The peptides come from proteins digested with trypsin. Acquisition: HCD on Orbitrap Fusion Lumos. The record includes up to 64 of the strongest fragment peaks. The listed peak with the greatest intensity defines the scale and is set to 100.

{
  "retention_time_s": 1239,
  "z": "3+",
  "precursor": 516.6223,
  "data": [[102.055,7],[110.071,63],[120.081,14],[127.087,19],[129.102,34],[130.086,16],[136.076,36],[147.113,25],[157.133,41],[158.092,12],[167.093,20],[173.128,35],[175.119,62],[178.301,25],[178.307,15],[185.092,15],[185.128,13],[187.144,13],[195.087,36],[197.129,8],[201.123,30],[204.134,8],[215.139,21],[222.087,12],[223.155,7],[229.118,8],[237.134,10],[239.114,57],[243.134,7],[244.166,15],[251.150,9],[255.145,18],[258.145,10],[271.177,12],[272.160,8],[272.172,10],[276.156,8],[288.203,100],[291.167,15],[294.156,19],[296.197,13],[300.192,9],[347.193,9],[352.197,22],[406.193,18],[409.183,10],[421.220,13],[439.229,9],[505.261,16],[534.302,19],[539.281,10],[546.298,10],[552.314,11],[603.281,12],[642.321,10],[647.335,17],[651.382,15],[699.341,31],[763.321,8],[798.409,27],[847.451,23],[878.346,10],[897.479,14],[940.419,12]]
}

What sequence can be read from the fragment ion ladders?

Precursor (3+) at m/z 516.6223: neutral mass 1546.845 Da.

y-ion series, C-terminus onward, starting at 19.018 (water plus a proton):
y1 147.113: +128.095 = K
y2 204.134: +57.021 = G
y3 291.167: +87.033 = S
y4 406.193: +115.026 = D
y5 505.261: +99.068 = V
y6 642.321: +137.060 = H
y7 699.341: +57.020 = G
y8 798.409: +99.068 = V
y9 897.479: +99.070 = V
Going from the last y ion to the whole peptide (MH+): 650.37 = a stretch of undetermined residues

Stepping through the b ions from the N-terminus, beginning from a proton (1.007):
b2 239.114: +238.107 = possibly H + T
b3 352.197: +113.083 = L/I
b4 439.229: +87.032 = S
b5 552.314: +113.085 = L/I
b6 651.382: +99.068 = V

Together the steps give <238.107>LSLVVVGHVDSGK, with each open stretch written as its mass. Leu and Ile weigh the same, so both are written L.

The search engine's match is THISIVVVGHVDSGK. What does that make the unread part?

TH accounts for the 238.107 gap (calc. 238.107).
Peptide mass: 1546.847 Da (calculated).

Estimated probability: 99%
Fragment annotation: 110.071: H immonium | 129.102: y1-H2O | 130.086: y1-NH3 | 147.113: y1 | 195.087: y4-NH3 2+ | 204.134: y2 | 239.114: b2 | 291.167: y3 | 294.156: internal VGH | 300.192: internal SIV | 352.197: b3 | 406.193: y4 | 409.183: internal GHVD | 421.220: b4-H2O | 439.229: b4 | 505.261: y5 | 534.302: b5-H2O | 552.314: b5 | 642.321: y6 | 651.382: b6 | 699.341: y7 | 798.409: y8 | 897.479: y9